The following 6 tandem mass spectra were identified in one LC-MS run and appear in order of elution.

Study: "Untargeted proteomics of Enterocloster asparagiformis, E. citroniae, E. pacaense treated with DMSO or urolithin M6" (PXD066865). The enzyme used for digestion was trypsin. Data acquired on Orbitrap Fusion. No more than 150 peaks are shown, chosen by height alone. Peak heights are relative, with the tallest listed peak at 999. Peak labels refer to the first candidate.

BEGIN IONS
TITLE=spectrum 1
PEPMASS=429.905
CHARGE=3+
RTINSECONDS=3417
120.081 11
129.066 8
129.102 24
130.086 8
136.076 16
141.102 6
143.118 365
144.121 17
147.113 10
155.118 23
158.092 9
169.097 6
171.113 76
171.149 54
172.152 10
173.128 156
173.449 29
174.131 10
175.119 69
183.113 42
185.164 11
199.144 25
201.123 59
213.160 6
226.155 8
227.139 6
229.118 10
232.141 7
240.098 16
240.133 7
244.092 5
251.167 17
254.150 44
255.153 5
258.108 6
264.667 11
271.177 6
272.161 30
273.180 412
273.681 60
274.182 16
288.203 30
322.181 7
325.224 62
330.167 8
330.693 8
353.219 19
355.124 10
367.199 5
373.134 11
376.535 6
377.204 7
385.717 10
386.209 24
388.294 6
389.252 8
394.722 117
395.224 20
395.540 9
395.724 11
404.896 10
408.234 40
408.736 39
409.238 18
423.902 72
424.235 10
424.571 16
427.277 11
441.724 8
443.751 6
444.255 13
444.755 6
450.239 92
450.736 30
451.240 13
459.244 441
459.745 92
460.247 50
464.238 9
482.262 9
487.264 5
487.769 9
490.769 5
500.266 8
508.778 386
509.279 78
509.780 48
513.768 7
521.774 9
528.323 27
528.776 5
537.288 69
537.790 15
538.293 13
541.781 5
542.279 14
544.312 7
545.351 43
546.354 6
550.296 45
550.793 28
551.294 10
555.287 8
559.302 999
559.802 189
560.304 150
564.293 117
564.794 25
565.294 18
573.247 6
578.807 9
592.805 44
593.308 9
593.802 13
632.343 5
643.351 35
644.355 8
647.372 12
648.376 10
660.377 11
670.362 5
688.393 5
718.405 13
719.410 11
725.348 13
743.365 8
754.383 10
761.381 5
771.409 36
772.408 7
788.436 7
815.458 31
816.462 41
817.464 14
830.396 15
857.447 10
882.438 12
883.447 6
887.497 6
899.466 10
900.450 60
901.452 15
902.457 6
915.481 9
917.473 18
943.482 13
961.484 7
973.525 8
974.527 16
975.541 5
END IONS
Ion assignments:
ion	m/z
y1	175.119
y2	288.203
y4	545.351
y4^2	273.180
y5	660.377
y5^2	330.693
y6	788.436
y6^2	394.722
y7	917.473
y7^2	459.244
y8^2	508.778
y9^2	559.302
b2	171.113
b3	272.161
b5	500.266
y1-NH3	158.092
y2-NH3	271.177
y3-NH3	427.277
y4-NH3	528.323
y4-NH3^2	264.667
y5-NH3	643.351
y5-NH3^2	322.181
y6-NH3	771.409
y6-H2O^2	385.717
y6-NH3^2	386.209
y7-H2O	899.466
y7-NH3	900.450
y7-H2O^2	450.239
y9-H2O^2	550.296
b3-H2O	254.150
b4-H2O	353.219
b5-H2O	482.262
b7-H2O	725.348
a2	143.118
prec-H2O^3	423.902
prec^2	644.355
internal TV-CO	173.128
internal TV-H2O	183.113
internal TV	201.123
internal VE	229.118
internal EQ-H2O	240.098
internal QD	244.092
internal EQ	258.108
internal TVE	330.167
internal EQD-H2O	355.124
internal EQD	373.134
a2+i	144.121
internal TV-CO+i	174.131
b3-H2O+i	255.153
y4^2+i	273.681
y4^2+2i	274.182
y6^2+i	395.224
y6^2+2i	395.724
prec-H2O^3+i	424.235
prec-H2O^3+2i	424.571
y7-H2O^2+i	450.736
y7-H2O^2+2i	451.240
y7^2+i	459.745
y7^2+2i	460.247
y8^2+i	509.279
y8^2+2i	509.780
y4+i	546.354
y9-H2O^2+i	550.793
y9-H2O^2+2i	551.294
y9^2+i	559.802
y9^2+2i	560.304
y6-NH3+i	772.408
y7-NH3+i	901.452
y7-NH3+2i	902.457
Proposed sequence: GLTVEQDTRLR
Match confidence: 99%

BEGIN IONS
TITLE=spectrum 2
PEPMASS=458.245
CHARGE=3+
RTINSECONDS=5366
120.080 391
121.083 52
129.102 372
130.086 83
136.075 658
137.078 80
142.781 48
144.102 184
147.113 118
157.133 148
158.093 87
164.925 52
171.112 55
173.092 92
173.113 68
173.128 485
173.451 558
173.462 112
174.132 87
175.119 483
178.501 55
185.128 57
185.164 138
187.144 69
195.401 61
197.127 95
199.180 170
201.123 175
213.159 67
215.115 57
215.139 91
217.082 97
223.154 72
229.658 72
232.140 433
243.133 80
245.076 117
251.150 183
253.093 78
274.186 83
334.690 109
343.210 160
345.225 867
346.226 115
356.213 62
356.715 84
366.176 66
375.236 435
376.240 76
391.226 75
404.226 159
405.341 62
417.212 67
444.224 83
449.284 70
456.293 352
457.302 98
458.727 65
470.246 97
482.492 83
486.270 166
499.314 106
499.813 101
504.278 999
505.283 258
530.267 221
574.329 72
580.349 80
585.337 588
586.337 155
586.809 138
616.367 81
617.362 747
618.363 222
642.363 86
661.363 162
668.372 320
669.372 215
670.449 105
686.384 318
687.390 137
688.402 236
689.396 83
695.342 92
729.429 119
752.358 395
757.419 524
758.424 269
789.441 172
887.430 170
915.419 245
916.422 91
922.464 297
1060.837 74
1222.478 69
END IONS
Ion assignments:
ion	m/z
y1	175.119
y2	232.140
y3	345.225
y3^2	173.113
y4^2	229.658
y7^2	404.226
y8	922.464
y9^2	530.267
y10^2	586.809
b2	201.123
b6	695.342
b7	752.358
b8	915.419
y1-NH3	158.093
y2-NH3	215.115
y6-NH3	661.363
a2	173.128
a8	887.430
internal LHD	366.176
Imm-Y	136.075
Imm-Y+i	137.078
a2+i	174.132
y3+i	346.226
b8+i	916.422
Proposed sequence: SILHDEGYLLGR
Match confidence: 99%
Likely interfering peptide: RVSLETALETVR, charge 3, m/z 458.60; its peaks: y2 274.186, b3 343.210, y3 375.236, b4 456.293, y4 504.278, b5 585.337, y5 617.362, b6 686.384, y6 688.402, b7 757.419, y7 789.441

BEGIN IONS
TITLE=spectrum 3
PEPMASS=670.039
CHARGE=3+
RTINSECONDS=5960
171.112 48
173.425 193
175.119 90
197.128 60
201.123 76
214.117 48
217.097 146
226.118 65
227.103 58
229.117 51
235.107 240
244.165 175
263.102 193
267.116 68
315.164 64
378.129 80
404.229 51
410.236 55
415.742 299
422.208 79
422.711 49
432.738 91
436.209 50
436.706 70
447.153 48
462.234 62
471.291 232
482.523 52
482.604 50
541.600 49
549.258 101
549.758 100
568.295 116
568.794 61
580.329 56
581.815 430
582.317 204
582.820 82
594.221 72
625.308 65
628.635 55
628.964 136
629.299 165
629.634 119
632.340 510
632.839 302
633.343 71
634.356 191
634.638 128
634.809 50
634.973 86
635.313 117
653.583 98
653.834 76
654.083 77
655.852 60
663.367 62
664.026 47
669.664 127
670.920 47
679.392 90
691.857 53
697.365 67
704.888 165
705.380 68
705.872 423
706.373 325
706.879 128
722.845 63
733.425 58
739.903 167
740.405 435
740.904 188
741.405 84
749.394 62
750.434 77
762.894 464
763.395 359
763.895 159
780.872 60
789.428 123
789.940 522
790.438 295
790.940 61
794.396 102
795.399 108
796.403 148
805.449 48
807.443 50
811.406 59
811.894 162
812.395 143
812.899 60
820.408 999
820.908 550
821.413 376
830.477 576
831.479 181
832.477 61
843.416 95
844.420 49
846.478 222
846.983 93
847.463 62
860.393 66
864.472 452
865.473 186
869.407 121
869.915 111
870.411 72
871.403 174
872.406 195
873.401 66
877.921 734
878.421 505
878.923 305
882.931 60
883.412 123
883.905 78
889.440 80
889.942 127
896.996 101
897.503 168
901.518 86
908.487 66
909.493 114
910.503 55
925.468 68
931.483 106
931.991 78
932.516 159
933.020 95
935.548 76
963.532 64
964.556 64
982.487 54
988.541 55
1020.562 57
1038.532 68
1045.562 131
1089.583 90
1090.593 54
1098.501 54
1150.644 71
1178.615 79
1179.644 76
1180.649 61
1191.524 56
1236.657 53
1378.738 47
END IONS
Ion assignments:
ion	m/z
y4	471.291
y5	634.356
y6	733.425
y7	830.477
y7^2	415.742
y8	901.518
y9	988.541
y10	1045.562
b4	580.329
b5	679.392
b6	750.434
b7	807.443
b7^2	404.229
b8	864.472
b8^2	432.738
b9	963.532
b10	1020.562
b12	1178.615
b18^2	931.483
b7-H2O	789.428
b8-H2O	846.478
b11-H2O	1089.583
a9	935.548
a12	1150.644
prec-H2O^3	664.026
internal GGV	214.117
internal VGSA	315.164
y7+i	831.479
y7+2i	832.477
b8+i	865.473
b18^2+i	931.991
b11-H2O+i	1090.593
Proposed sequence: RYLFVAGGVGSAPVYPQVK
Match confidence: 99%

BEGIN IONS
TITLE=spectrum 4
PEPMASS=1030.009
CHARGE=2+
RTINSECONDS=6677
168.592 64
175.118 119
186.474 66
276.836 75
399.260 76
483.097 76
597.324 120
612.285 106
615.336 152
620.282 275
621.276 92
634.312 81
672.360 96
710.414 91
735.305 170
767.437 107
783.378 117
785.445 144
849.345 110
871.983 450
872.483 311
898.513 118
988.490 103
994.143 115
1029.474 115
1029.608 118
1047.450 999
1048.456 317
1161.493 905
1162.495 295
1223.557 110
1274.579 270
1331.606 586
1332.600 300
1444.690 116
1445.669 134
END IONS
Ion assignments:
ion	m/z
y1	175.118
y5	620.282
y6	735.305
y7	849.345
y9	1047.450
y10	1161.493
y11	1274.579
y12	1331.606
y13	1444.690
b4	399.260
b6	615.336
b8	785.445
b9	898.513
b6-H2O	597.324
b7-H2O	710.414
b8-H2O	767.437
y9+i	1048.456
y10+i	1162.495
y12+i	1332.600
Proposed sequence: AILTSELGINPTNDGNC[+58.0055]IR
Match confidence: 90%

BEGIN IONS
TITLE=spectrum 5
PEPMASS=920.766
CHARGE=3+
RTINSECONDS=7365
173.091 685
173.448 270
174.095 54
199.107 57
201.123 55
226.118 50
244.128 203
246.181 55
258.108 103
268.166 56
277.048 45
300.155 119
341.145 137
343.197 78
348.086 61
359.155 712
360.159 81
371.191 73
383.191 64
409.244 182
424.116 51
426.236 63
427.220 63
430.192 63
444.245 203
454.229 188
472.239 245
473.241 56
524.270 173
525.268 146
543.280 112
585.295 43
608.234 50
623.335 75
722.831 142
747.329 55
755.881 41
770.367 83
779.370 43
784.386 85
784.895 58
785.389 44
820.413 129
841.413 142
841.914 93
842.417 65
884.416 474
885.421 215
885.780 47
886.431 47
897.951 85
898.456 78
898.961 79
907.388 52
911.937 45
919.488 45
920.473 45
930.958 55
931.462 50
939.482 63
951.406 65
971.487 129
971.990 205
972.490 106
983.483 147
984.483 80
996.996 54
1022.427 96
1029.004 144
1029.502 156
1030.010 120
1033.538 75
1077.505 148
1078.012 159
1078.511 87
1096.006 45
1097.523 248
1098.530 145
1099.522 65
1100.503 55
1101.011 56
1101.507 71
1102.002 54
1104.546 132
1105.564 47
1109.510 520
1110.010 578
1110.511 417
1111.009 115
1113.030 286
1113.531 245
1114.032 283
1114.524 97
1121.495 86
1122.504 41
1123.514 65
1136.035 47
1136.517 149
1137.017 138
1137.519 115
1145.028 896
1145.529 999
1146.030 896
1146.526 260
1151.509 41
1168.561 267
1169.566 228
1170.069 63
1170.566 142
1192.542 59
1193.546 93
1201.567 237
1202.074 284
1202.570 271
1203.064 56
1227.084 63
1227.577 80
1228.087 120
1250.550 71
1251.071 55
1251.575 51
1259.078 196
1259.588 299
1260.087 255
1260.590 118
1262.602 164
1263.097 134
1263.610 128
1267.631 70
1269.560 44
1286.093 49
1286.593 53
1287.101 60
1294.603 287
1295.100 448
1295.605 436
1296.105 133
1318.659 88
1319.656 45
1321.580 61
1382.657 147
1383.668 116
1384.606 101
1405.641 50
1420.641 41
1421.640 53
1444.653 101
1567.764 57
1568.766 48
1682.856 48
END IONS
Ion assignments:
ion	m/z
y2	246.181
y3	409.244
y4	524.270
y5	623.335
y6	770.367
y7	884.416
y8	983.483
y9	1097.523
y10	1168.561
y11	1267.631
y12	1382.657
y13^2	755.881
y14	1567.764
y14^2	784.386
y15^2	841.413
y16^2	897.951
y17^2	971.487
y18^2	1029.004
y19^2	1109.510
y20^2	1145.028
y21^2	1201.567
y22^2	1259.078
y23^2	1294.603
b2	173.091
b3	244.128
b4	359.155
b5	472.239
b6	543.280
b14^2	747.329
y7-CH4SO	820.413
y8-CH4SO	919.488
y12-CH4SO	1318.659
y17-CH4SO^2	939.482
y18-CH4SO^2	996.996
y19-CH4SO^2	1077.505
y19-H2O^2	1100.503
y20-CH4SO^2	1113.030
y20-NH3^2	1136.517
y21-CH4SO^2	1169.566
y22-CH4SO^2	1227.084
y23-CH4SO^2	1262.602
y23-NH3^2	1286.093
b3-H2O	226.118
b4-H2O	341.145
b5-H2O	454.229
a5	444.245
internal AAD	258.108
internal C[+58.0055]D	277.048
internal ADI	300.155
internal KDV	343.197
internal AC[+58.0055]D	348.086
internal AADI	371.191
internal C[+58.0055]DF	424.116
b2+i	174.095
b4+i	360.159
b5+i	473.241
y14^2+i	784.895
y15^2+i	841.914
y15^2+2i	842.417
y7+i	885.421
y7+2i	886.431
y16^2+i	898.456
y16^2+2i	898.961
y17^2+i	971.990
y17^2+2i	972.490
y8+i	984.483
y18^2+i	1029.502
y18^2+2i	1030.010
y19-CH4SO^2+i	1078.012
y19-CH4SO^2+2i	1078.511
y9+i	1098.530
y19-H2O^2+i	1101.011
y19-H2O^2+2i	1101.507
y19-H2O^2+3i	1102.002
y19^2+i	1110.010
y19^2+2i	1110.511
y19^2+3i	1111.009
y20-CH4SO^2+i	1113.531
y20-CH4SO^2+2i	1114.032
y20-CH4SO^2+3i	1114.524
y20-NH3^2+i	1137.017
y20-NH3^2+2i	1137.519
y20^2+i	1145.529
y20^2+2i	1146.030
y20^2+3i	1146.526
y21-CH4SO^2+i	1170.069
y21-CH4SO^2+2i	1170.566
y21^2+i	1202.074
y21^2+2i	1202.570
y21^2+3i	1203.064
y22-CH4SO^2+i	1227.577
y22-CH4SO^2+2i	1228.087
y22^2+i	1259.588
y22^2+2i	1260.087
y22^2+3i	1260.590
y23-CH4SO^2+i	1263.097
y23-NH3^2+i	1286.593
y23-NH3^2+2i	1287.101
y23^2+i	1295.100
y23^2+2i	1295.605
y23^2+3i	1296.105
y12-CH4SO+i	1319.656
y12+i	1383.668
y14+i	1568.766
Proposed sequence: TAADIAC[+58.0055]DFLNGKDVANVNM[+15.9949]VDYVK
Match confidence: 90%

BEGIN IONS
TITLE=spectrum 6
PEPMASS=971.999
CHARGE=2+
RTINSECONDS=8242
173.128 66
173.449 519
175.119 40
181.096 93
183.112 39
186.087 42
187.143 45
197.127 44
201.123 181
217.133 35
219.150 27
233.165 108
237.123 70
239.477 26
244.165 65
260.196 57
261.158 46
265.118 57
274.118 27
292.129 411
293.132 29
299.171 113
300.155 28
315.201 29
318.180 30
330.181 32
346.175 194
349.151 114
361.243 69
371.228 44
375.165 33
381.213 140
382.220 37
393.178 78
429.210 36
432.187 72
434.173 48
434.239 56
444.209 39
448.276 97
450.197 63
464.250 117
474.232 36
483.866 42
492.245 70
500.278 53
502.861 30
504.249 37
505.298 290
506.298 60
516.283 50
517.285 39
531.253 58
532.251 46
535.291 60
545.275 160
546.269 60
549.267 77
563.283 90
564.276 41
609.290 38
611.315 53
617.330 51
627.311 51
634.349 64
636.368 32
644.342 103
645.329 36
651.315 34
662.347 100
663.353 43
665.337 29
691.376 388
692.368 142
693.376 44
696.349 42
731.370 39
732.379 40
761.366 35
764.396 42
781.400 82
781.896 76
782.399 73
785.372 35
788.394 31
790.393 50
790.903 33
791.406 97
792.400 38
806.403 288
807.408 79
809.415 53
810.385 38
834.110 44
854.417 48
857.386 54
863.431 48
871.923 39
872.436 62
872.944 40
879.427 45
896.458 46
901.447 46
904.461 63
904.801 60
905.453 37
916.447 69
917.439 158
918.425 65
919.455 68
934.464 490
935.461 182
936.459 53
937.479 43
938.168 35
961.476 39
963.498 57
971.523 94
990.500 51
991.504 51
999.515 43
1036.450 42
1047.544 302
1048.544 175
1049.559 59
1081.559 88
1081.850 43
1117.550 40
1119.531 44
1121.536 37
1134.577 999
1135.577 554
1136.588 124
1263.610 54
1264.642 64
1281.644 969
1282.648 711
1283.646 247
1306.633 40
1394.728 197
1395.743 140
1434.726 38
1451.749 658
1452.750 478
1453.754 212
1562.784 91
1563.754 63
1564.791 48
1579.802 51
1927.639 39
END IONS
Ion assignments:
ion	m/z
y2	260.196
y3	361.243
y4	448.276
y5	505.298
y6	691.376
y7	806.403
y8	934.464
y9	1047.544
y10	1134.577
y11	1281.644
y12	1394.728
y13	1451.749
y14	1579.802
b2	201.123
b4	492.245
b5	549.267
b6	662.347
b7	809.415
b8	896.458
y7-H2O	788.394
y8-H2O	916.447
y8-NH3	917.439
y10-NH3	1117.550
y13-NH3	1434.726
y14-NH3	1562.784
y14-H2O^2	781.400
y15-NH3^2	863.431
b2-H2O	183.112
b3-H2O	346.175
b4-H2O	474.232
b5-H2O	531.253
b6-H2O	644.342
b6-NH3	645.329
b7-H2O	791.406
b8-NH3	879.427
a2	173.128
a4	464.250
internal QG	186.087
internal LF-CO	233.165
internal TY-CO	237.123
internal LF	261.158
internal TY	265.118
internal YQ	292.129
internal QGL	299.171
internal GLF	318.180
internal YQG	349.151
internal TYQ-H2O	375.165
internal TYQ	393.178
internal WGST	432.187
internal SIQD	444.209
internal TYQG	450.197
internal YQ+i	293.132
y5+i	506.298
b6+i	663.353
y14-H2O^2+i	781.896
y14-H2O^2+2i	782.399
y7+i	807.408
y8+i	935.461
y8+2i	936.459
y9+i	1048.544
y10+i	1135.577
y10+2i	1136.588
y11+i	1282.648
y11+2i	1283.646
y12+i	1395.743
y13+i	1452.750
y13+2i	1453.754
Proposed sequence: VTYQGLFSIQDWGSTIK
Match confidence: 99%